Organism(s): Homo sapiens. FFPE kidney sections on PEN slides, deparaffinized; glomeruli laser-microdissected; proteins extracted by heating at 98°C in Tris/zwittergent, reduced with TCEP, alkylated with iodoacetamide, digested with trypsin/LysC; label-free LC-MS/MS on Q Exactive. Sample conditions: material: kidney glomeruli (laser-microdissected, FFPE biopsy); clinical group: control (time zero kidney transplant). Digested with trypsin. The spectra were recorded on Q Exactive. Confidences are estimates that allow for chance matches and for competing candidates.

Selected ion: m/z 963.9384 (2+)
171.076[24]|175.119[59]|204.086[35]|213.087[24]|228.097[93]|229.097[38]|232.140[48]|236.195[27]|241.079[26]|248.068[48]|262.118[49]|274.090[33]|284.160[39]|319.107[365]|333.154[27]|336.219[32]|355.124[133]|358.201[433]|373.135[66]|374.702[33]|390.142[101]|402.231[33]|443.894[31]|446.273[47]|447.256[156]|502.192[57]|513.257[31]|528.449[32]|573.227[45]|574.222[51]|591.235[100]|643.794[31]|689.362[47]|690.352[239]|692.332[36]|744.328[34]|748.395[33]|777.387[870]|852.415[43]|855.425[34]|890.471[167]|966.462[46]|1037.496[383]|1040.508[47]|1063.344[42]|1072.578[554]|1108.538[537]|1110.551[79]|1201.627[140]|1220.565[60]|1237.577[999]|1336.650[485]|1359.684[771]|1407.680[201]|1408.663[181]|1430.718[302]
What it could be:
1. EENFAVEAANYQDTIGR, 90%
Molecular formula: C82H123N23O31; Monoisotopic mass: 1925.8755 Da; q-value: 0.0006; From protein: Vimentin (VIM, P08670); Species: Homo sapiens; Specificity: one end was not made by the enzyme
Fragment assignments: y1 at 175.119, y2 at 232.140, y4 at 446.273, y6 at 689.362, y7 at 852.415, y8 at 966.462, y9 at 1037.496, y10 at 1108.538, y11 at 1237.577, y12 at 1336.650, y13 at 1407.680, b3 at 373.135, b5 at 591.235, y11-NH3 at 1220.565, b2-H2O at 241.079, b3-H2O at 355.124, b4-H2O at 502.192, b5-H2O at 573.227, b5-NH3 at 574.222, internal-NFA at 333.154